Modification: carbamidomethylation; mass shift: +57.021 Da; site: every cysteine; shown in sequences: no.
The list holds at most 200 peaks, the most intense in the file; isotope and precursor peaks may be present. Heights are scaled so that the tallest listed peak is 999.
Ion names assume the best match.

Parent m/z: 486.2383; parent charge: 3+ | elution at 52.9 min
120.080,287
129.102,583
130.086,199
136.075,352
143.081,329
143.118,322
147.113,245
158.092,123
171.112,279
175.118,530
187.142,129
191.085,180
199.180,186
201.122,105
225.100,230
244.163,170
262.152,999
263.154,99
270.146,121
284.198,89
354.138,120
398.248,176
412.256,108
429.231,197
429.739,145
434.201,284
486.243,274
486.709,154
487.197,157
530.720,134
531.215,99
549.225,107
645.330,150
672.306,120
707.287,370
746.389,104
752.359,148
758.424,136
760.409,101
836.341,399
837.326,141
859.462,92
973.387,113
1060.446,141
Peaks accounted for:
y(1): 175.118
y(2): 262.152
y(4): 434.201
y(5): 549.225
y(7): 707.287
y(8): 836.341
y(9): 973.387
y(10): 1060.446
y(10)^2: 530.720
y(13)^2: 672.306
b(2): 171.112
b(3): 284.198
y(1)-NH3: 158.092
y(5)-H2O: 531.215
a(2): 143.118
int(LS): 201.122
int(SH): 225.100
y(2) iso1: 263.154
Matches:
  LGLLSHESADGDSR: almost certain
Mods: none
Chemical formula: C59H97N19O24
Calculated monoisotopic mass: 1455.6954 Da
Explained intensity: 48%
Backbone bonds with an ion: 11 of 13
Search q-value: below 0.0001
Source protein: Ankycorbin (Rai14, Q5U312)
Protein positions: 507-520
Protein's organism: Rattus norvegicus
Order not shown by the fragments: S8-A9, G11-D12

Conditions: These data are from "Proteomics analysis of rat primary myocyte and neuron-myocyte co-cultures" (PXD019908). Taxon: Rattus norvegicus. The digest was prepared with trypsin. Measured on Q Exactive.